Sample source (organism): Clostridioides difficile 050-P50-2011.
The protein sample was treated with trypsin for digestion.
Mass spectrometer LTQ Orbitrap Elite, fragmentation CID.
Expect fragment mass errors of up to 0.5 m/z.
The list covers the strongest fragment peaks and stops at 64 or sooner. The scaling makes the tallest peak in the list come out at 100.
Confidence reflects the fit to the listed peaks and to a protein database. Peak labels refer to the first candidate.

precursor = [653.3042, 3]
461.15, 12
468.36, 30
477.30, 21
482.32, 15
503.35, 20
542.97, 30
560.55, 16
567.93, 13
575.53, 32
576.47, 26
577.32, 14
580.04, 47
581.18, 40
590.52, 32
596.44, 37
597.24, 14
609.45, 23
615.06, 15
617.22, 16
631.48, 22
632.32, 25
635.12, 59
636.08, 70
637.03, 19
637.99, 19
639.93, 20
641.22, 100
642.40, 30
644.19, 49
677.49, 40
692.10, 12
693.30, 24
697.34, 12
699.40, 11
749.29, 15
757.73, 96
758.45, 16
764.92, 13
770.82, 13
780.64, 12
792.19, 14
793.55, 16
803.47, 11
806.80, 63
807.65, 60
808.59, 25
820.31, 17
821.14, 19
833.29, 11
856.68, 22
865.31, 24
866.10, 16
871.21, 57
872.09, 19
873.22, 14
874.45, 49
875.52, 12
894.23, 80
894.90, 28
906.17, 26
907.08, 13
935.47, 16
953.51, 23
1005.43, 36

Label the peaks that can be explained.
b11^2+ at 641.22, y12^2+ at 636.08, b16^2+ at 871.21, b8 at 874.45, y7 at 677.49, b9 at 1005.43, y10^2+ at 542.97, y9 at 953.51, y9^2+ at 477.30, b9^2+ at 503.35, b7-NH3 at 758.45, b12^2+ at 692.10, b8 isotope at 875.52

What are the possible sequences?
DSEKLDSVMFETDSVGAK
Chance of being right: 99%
Alternatives: nothing close

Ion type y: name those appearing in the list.
y7, y9, y10 and y12.

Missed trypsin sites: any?
1 left uncut: after K4.